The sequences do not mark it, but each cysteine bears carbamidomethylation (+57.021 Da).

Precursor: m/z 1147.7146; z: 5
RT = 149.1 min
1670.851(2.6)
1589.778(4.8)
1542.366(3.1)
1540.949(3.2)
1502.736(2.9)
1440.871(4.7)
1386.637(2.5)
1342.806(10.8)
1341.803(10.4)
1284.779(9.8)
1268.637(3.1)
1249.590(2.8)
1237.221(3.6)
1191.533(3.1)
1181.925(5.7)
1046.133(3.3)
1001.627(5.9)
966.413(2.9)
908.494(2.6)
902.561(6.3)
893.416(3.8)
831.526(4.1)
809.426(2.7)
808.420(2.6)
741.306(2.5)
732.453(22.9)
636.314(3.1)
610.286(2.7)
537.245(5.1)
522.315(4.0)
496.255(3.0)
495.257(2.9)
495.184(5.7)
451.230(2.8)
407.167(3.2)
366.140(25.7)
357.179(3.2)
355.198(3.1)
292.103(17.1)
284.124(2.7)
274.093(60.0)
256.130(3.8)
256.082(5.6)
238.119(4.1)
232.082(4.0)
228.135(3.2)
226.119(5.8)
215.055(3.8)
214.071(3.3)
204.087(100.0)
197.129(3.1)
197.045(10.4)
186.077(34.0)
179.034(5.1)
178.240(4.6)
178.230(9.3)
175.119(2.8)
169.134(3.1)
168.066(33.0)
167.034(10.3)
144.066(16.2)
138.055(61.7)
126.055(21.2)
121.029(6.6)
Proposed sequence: none found
Observed mass: 5733.537 Da

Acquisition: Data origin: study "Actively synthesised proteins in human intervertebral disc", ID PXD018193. Material from Homo sapiens was analysed. Disc explants cultured 7 days in hypoxia with Arg6/Lys4 SILAC medium; pulverised, GuHCl extraction, ethanol precipitation, TCEP/iodoacetamide, Trypsin/LysC digestion; nanoLC C18 50 cm, Orbitrap Fusion Lumos positive DDA HCD. The digestion used trypsin. Instrument = Orbitrap Fusion Lumos; fragmentation = HCD.